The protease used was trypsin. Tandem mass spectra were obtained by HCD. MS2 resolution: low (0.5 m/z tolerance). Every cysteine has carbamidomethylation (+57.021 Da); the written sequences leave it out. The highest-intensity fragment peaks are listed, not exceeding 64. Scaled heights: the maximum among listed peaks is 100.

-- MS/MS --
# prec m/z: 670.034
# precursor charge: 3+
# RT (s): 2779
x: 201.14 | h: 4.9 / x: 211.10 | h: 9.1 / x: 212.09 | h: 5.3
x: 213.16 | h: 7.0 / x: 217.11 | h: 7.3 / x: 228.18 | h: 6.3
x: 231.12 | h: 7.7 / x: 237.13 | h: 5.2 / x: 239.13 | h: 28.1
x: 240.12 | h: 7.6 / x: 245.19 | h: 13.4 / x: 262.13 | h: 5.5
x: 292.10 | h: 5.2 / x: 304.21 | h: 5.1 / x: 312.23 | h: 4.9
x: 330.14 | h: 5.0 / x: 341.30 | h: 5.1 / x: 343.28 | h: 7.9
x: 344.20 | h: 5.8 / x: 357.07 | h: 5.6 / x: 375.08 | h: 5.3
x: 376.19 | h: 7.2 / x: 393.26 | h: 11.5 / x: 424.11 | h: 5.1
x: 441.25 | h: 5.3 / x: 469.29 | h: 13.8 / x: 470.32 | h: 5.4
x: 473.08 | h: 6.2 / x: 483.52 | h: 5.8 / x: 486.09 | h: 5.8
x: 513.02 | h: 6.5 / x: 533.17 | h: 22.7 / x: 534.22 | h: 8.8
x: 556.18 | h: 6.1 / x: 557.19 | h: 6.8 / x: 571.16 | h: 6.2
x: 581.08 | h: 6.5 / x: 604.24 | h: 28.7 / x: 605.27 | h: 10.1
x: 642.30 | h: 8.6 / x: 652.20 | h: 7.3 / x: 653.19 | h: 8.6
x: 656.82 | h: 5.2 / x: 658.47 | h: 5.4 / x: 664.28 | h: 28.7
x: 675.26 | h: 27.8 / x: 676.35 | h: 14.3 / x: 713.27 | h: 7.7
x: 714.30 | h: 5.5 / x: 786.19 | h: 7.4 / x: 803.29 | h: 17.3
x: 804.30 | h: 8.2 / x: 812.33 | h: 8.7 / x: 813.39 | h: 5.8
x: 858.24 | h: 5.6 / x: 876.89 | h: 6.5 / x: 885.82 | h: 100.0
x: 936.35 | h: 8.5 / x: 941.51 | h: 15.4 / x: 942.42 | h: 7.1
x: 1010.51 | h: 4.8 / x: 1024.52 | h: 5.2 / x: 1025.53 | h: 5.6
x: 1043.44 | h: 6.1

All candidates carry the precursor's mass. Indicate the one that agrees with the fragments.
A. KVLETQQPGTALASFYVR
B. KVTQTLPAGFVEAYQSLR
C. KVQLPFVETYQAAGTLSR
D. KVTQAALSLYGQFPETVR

C, sequence KVQLPFVETYQAAGTLSR.

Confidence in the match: secure
Fragment matches: prec-H2O+++ (664.28) | y6+ (604.24) | y7+ (675.26) | y5+ (533.17) | y8+ (803.29) | b8+ (941.51) | y7+ iso1 (676.35) | b4+ (469.29) | y6+ iso1 (605.27) | b2-NH3+ (211.10) | b7+ (812.33) | y8+ iso1 (804.30) | b8+ iso1 (942.42) | b2+ (228.18) | b7+ iso1 (813.39) | y2+ (262.13) | b4+ iso1 (470.32) | y3+ (375.08) | a4+ (441.25)